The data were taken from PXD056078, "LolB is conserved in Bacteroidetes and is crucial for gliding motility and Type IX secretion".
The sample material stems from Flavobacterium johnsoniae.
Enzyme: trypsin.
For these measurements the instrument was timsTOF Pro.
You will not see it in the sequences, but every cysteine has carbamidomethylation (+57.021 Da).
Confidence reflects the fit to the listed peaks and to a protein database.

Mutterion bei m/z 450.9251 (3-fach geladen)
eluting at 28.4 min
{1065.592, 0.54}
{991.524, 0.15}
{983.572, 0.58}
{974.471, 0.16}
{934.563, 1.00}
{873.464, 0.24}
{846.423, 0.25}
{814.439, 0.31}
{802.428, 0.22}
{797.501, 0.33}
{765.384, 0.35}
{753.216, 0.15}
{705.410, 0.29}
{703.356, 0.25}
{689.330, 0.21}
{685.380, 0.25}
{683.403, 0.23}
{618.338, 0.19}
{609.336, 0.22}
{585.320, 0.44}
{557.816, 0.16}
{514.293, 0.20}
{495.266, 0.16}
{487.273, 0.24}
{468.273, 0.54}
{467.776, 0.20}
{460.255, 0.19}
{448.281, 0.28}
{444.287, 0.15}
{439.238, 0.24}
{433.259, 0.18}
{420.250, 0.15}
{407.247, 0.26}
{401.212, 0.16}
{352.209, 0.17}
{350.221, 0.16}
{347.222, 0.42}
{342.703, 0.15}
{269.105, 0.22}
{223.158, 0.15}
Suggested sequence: TAIMHLVHTISK
P(correct): 99%
Mods: none; Elemental formula: C60H103N17O16S; Precursor mass error: +3.3 ppm; Bonds covered: 6 of 11; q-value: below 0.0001; Protein match: Major facilitator superfamily MFS_1 (Fjoh_3965, A5FCT7); Organism: Flavobacterium johnsoniae; Neutral mass: 1349.753 Da
Peaks accounted for:
{1065.592, 0.54} (y9)
{991.524, 0.15} (?)
{983.572, 0.58} (?)
{974.471, 0.16} (?)
{934.563, 1.00} (y8)
{873.464, 0.24} (?)
{846.423, 0.25} (?)
{814.439, 0.31} (?)
{802.428, 0.22} (?)
{797.501, 0.33} (y7)
{765.384, 0.35} (?)
{753.216, 0.15} (?)
{705.410, 0.29} (?)
{703.356, 0.25} (?)
{689.330, 0.21} (?)
{685.380, 0.25} (?)
{683.403, 0.23} (?)
{618.338, 0.19} (?)
{609.336, 0.22} (?)
{585.320, 0.44} (?)
{557.816, 0.16} (?)
{514.293, 0.20} (?)
{495.266, 0.16} (?)
{487.273, 0.24} (?)
{468.273, 0.54} (?)
{467.776, 0.20} (y8²⁺)
{460.255, 0.19} (?)
{448.281, 0.28} (y4)
{444.287, 0.15} (?)
{439.238, 0.24} (?)
{433.259, 0.18} (?)
{420.250, 0.15} (?)
{407.247, 0.26} (?)
{401.212, 0.16} (?)
{352.209, 0.17} (?)
{350.221, 0.16} (internal-HLV)
{347.222, 0.42} (y3)
{342.703, 0.15} (y6²⁺)
{269.105, 0.22} (?)
{223.158, 0.15} (?)